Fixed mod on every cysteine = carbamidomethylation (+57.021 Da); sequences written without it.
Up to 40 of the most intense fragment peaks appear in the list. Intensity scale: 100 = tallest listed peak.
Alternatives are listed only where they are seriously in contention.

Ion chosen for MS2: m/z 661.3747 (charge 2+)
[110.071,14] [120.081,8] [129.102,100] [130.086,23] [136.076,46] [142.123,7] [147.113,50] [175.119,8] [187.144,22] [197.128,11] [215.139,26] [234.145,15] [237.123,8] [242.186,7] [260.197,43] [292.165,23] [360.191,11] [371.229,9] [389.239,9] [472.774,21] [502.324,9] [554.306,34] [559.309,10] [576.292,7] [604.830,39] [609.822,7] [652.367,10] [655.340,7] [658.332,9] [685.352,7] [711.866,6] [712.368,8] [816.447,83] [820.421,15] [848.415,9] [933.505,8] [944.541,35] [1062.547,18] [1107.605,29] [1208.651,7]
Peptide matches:
1. ITYKGQEIELK | 99%
PTMs: none | Elemental formula: C60H100N14O19 | Precursor error: +4.5 ppm | Share of listed intensity explained: 84% | Protein match: Two-component system response regulator (SMUL_0314, A0AA86AJC0) | Residues: 138-148 | Protein's organism: Sulfurospirillum multivorans
Fragment matches:
[110.071,14] [none] [120.081,8] [none] [129.102,100] [y1-H2O] [130.086,23] [y1-NH3] [136.076,46] [immonium Y] [142.123,7] [none] [147.113,50] [y1] [175.119,8] [none] [187.144,22] [a2] [197.128,11] [b2-H2O] [215.139,26] [b2] [234.145,15] [none] [237.123,8] [none] [242.186,7] [y2-H2O] [260.197,43] [y2] [292.165,23] [int(YK)] [360.191,11] [b3-H2O] [371.229,9] [y3-H2O] [389.239,9] [y3] [472.774,21] [y8^2] [502.324,9] [y4] [554.306,34] [y9^2] [559.309,10] [none] [576.292,7] [none] [604.830,39] [y10^2] [609.822,7] [none] [652.367,10] [prec-H2O^2] [655.340,7] [none] [658.332,9] [none] [685.352,7] [none] [711.866,6] [none] [712.368,8] [none] [816.447,83] [y7] [820.421,15] [b7] [848.415,9] [none] [933.505,8] [b8] [944.541,35] [y8] [1062.547,18] [b9] [1107.605,29] [y9] [1208.651,7] [y10]

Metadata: The study's record names Sulfurospirillum multivorans and Sulfurospirillum cavolei NBRC 109482. Sample details: material: cells; extract: crude extract, short SDS gel cleanup. The proteins had been digested by trypsin. The instrument in this experiment was Orbitrap Fusion; ions were fragmented by HCD.